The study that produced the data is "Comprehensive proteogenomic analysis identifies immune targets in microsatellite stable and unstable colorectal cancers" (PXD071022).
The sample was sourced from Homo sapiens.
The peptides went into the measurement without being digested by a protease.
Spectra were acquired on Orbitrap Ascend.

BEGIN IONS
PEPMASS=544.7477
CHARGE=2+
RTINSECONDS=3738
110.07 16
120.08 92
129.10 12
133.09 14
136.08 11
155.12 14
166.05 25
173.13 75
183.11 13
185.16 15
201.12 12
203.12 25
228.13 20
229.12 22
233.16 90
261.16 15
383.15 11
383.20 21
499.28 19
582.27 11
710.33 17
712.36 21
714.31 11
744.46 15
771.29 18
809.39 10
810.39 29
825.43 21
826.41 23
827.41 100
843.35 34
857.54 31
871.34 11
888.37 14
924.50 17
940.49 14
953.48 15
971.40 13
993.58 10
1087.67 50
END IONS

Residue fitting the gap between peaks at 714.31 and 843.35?
With a residue mass of 129.04, glutamate (E) matches the gap of 129.04.

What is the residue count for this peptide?
9 residues long.

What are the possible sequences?
SLMNHMEQV (0.99)

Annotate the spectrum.
173.13 (a2), 843.35 (b7), 229.12 (y2-NH3), 228.13 (y2-H2O), 110.07 (imm(H)), 888.37 (y7), 183.11 (b2-H2O), 971.40 (b8), 201.12 (b2), 383.15 (internal MNH), 871.34 (y7-NH3), 714.31 (b6)

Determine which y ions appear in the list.
y7.